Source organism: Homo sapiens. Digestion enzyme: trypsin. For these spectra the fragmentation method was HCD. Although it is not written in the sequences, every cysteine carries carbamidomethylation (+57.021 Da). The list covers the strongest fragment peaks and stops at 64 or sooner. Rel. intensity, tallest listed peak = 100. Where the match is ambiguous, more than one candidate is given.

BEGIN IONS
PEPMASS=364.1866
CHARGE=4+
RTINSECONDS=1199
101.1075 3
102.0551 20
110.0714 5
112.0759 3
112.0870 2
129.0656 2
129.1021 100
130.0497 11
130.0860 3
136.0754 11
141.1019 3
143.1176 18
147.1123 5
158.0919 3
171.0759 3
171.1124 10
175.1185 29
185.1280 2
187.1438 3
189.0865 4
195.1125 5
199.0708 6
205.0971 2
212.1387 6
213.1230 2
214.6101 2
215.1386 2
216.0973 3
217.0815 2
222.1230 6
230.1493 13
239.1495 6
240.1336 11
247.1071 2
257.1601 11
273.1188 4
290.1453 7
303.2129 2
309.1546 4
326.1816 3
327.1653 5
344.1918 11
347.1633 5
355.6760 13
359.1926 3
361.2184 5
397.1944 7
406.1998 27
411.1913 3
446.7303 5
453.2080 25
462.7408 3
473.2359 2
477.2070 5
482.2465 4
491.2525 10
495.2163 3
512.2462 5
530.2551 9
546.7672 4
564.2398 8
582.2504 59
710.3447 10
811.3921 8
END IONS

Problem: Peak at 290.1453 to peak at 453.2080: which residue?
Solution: Observed difference: 163.0627. Matching residue: tyrosine (Y). Residue mass: 163.0633.

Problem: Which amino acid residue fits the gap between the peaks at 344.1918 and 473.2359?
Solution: The gap amounts to 129.0441; the matching residue is glutamate (E) at residue mass 129.0426.

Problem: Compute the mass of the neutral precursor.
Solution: First m/z − 1.00728, then × 4: 1452.717 Da.

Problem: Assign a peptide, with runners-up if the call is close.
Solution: KQSEGLTKEYDR
Reliability: confident

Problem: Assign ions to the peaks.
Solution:
| m/z | ion |
|---|---|
| 582.2504 | y(4) |
| 175.1185 | y(1) |
| 406.1998 | y(6)²⁺ |
| 453.2080 | y(3) |
| 102.0551 | immonium E |
| 143.1176 | internal-GL-CO |
| 355.6760 | y(5)²⁺ |
| 230.1493 | internal-TK |
| 344.1918 | b(3) |
| 136.0754 | immonium Y |
| 257.1601 | b(2) |
| 240.1336 | b(2)-NH3 |
| 491.2525 | y(8)²⁺ |
| 171.1124 | internal-GL |
| 710.3447 | y(5) |
| 530.2551 | b(5) |
| 811.3921 | y(6) |
| 564.2398 | y(4)-H2O |
| 397.1944 | y(6)-H2O²⁺ |
| 290.1453 | y(2) |
| 199.0708 | internal-SE-H2O |
| 212.1387 | internal-TK-H2O |
| 239.1495 | b(2)-H2O |
| 327.1653 | b(3)-NH3 |
| 512.2462 | b(5)-H2O |
| 347.1633 | y(5)-NH3²⁺ |
| 482.2465 | y(8)-H2O²⁺ |
| 546.7672 | y(9)-H2O²⁺ |
| 273.1188 | y(2)-NH3 |
| 189.0865 | internal-SE-CO |
| 462.7408 | y(7)²⁺ |
| 187.1438 | internal-LT-CO |
| 101.1075 | a(1) |
| 158.0919 | y(1)-NH3 |
| 359.1926 | internal-TKE |
| 216.0973 | internal-QS |
| 326.1816 | b(3)-H2O |
| 473.2359 | b(4) |
| 217.0815 | internal-SE |
| 112.0870 | immonium R-NH3 |
| 215.1386 | internal-LT |

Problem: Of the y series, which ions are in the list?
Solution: y1, y2, y3, y4, y5, y6, y7 and y8.

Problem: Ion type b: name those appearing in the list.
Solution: b2, b3, b4 and b5.

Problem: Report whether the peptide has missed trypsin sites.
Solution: 2, on the C-terminal side of K1 and K8.